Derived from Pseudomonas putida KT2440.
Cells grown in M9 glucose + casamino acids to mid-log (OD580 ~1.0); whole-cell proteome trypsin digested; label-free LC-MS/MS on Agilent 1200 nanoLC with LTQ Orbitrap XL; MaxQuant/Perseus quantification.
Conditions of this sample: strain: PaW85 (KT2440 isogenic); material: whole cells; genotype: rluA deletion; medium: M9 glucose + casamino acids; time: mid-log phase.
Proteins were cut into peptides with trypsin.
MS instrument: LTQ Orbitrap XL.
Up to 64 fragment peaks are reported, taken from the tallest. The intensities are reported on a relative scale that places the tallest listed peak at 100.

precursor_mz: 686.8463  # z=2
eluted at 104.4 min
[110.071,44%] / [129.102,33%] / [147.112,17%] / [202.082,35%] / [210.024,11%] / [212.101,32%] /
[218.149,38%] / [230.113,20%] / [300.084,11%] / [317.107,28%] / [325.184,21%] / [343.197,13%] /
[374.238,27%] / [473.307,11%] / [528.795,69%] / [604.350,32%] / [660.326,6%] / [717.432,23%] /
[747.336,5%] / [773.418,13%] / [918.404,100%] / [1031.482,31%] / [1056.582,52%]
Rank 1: SNDPNQLMVGVAK - near certain
PTMs: none | Formula: C57H97N17O20S | Error: -2.6 ppm | Explained intensity: 61% | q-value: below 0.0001 | Source protein: Cytochrome c-type protein (PP_3823, Q88GA2) | Species: Pseudomonas putida
What each peak is: 147.11 (y1), 218.15 (y2), 374.24 (y4), 473.31 (y5), 604.35 (y6), 717.43 (y7), 1056.58 (y10), 528.80 (y10(2+)), 202.08 (b2), 317.11 (b3), 129.10 (y1-18), 300.08 (b3-17), 212.10 (internal-PN)